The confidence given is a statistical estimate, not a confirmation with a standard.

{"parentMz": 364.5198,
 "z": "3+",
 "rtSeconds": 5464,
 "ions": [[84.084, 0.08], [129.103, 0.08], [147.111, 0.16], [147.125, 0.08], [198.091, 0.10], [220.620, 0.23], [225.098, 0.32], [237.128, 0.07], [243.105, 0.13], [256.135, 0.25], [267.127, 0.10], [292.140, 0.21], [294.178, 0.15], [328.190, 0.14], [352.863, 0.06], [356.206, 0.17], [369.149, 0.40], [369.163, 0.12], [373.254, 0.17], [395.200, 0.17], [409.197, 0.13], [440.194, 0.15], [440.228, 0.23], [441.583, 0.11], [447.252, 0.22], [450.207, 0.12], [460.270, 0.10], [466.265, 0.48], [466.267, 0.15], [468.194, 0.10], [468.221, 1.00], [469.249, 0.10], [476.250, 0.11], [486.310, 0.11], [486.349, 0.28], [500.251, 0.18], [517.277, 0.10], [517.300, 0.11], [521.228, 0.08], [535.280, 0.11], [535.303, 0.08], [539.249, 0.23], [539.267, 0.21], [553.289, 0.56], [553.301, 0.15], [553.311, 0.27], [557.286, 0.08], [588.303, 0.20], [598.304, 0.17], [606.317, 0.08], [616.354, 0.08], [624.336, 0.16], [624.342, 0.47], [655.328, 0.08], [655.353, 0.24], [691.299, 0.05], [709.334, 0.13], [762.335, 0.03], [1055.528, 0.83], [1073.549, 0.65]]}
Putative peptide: SHSGVASTAFK
Certainty: almost certain
Lower-ranked matches: none close
PTMs: none; Precursor mass error: -2.9 ppm; Share of listed intensity explained: 30%; Cleavages seen: 7 of 10; Measured neutral mass: 1090.538 Da; Order not shown by the fragments: S1-H2, S3-G4, T8-A9
Interpreted peaks: 468.221 is b5, 466.265 is y4, 369.149 is b4, 225.098 is b2, 539.249 is b6, 147.111 is y1, 624.336 is y6, 294.178 is y2, 553.301 is y5, 709.334 is b8-H2O, 450.207 is b5-H2O, 535.280 is y5-H2O, 129.103 is y1-H2O, 606.317 is y6-H2O

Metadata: Digestion was done with trypsin.